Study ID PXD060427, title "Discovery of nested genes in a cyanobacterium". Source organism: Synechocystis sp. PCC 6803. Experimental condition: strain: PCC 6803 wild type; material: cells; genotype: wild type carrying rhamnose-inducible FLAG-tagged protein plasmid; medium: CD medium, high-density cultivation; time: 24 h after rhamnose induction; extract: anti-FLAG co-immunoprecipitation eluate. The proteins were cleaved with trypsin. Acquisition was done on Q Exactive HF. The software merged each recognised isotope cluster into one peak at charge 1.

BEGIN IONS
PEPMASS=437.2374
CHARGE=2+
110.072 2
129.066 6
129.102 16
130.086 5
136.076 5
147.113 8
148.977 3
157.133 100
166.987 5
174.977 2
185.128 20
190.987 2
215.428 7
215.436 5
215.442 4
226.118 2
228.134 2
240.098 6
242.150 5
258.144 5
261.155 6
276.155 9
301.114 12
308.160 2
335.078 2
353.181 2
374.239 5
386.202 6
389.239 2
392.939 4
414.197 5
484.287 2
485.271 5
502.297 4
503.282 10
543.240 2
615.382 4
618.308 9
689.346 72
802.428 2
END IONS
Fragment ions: 157.133 (a2), 689.346 (y6), 185.128 (b2), 129.102 (y1-H2O), 301.114 (internal ADN), 503.282 (y4), 618.308 (y5), 276.155 (y2), 147.113 (y1), 130.086 (y1-NH3), 258.144 (y2-H2O), 414.197 (internal IADN), 485.271 (y4-H2O), 353.181 (b4-H2O), 389.239 (y3), 228.134 (internal NI), 802.428 (y7)
ID: AIADNIEK
Reliability: very high
Formula: C37H64N10O14 | Monoisotopic mass: 872.4603 Da | Precursor mass error: -0.1 ppm | Share of listed intensity explained: 76% | Backbone bonds with an ion: 7 of 7 | Neutral mass: 872.460 Da